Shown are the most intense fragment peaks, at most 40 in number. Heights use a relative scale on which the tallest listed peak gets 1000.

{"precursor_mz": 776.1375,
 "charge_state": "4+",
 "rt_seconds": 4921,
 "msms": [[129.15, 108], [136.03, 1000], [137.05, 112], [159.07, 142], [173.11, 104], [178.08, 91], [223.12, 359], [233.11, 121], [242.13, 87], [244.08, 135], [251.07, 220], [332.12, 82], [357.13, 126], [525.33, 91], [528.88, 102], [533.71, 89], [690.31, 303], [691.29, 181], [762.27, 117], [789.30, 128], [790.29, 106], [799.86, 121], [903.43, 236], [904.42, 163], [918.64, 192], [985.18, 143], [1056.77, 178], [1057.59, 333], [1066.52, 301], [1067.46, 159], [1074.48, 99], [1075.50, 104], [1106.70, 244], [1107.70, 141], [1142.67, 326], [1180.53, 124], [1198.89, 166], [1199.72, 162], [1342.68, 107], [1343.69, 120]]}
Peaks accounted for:
129.15  y1-H2O
136.03  Y immonium
223.12  a2
233.11  b2-H2O
251.07  b2
332.12  b3-H2O
533.71  y9^2+
690.31  y6
789.30  y7
903.43  y8
904.42  y8 isotope
985.18  y16^2+
1066.52  y9
1067.46  y9 isotope
1106.70  y19^2+
1198.89  y21^2+
1342.68  y11
Top candidate: YSVDGALLAVGSHDNFIYLYNVSENGRK (90%)
Calculated mass: 3100.5254 Da | Mass error: -1.5 ppm | Share of listed intensity explained: 54% | Backbone bonds with an ion: 9 of 27

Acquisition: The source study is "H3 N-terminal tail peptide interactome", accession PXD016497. Source species: Xenopus laevis. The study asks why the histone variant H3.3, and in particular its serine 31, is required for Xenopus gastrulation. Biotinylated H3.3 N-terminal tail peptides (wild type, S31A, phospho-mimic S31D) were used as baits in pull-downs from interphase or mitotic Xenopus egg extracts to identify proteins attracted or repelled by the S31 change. Experimental condition: material: egg extract; extract: biotinylated H3.3 N-terminal tail peptide pull-down, streptavidin beads. Digestion of the proteins employed trypsin. Mass spectrometer: Orbitrap Fusion. Fragmentation method: HCD. MS2 resolution: low (0.5 m/z tolerance).